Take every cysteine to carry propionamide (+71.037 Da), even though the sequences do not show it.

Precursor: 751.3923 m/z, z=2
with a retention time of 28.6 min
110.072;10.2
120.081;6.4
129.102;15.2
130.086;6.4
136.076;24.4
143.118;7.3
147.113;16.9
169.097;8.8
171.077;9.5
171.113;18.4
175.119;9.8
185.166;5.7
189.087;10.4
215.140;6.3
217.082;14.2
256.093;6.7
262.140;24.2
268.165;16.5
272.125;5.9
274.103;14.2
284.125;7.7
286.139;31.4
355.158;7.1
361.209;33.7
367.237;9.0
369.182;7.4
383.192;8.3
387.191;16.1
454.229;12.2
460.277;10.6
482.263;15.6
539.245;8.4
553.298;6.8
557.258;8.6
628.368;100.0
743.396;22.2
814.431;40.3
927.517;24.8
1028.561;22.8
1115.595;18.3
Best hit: LGDTSTLADPAVVDK (secure)
Modifications: none
Formula: C64H108N16O25
Error: +1.9 ppm
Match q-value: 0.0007
Labelled peaks:
110.072;10.2 = none
120.081;6.4 = none
129.102;15.2 = y1-H2O
130.086;6.4 = y1-NH3
136.076;24.4 = none
143.118;7.3 = a2
147.113;16.9 = y1
169.097;8.8 = int. PA
171.077;9.5 = int. TS-H2O
171.113;18.4 = b2
175.119;9.8 = none
185.166;5.7 = none
189.087;10.4 = int. TS
215.140;6.3 = int. TL
217.082;14.2 = int. DT
256.093;6.7 = int. GDT-H2O
262.140;24.2 = y2
268.165;16.5 = int. PAV
272.125;5.9 = none
274.103;14.2 = int. GDT
284.125;7.7 = int. ADP
286.139;31.4 = b3
355.158;7.1 = none
361.209;33.7 = y3
367.237;9.0 = int. PAVV
369.182;7.4 = none
383.192;8.3 = int. DPAV
387.191;16.1 = b4
454.229;12.2 = none
460.277;10.6 = y4
482.263;15.6 = int. PAVVD
539.245;8.4 = none
553.298;6.8 = none
557.258;8.6 = b6-H2O
628.368;100.0 = y6
743.396;22.2 = y7
814.431;40.3 = y8
927.517;24.8 = y9
1028.561;22.8 = y10
1115.595;18.3 = y11

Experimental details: The proteins were cleaved with trypsin. The mass spectrometer was Q Exactive.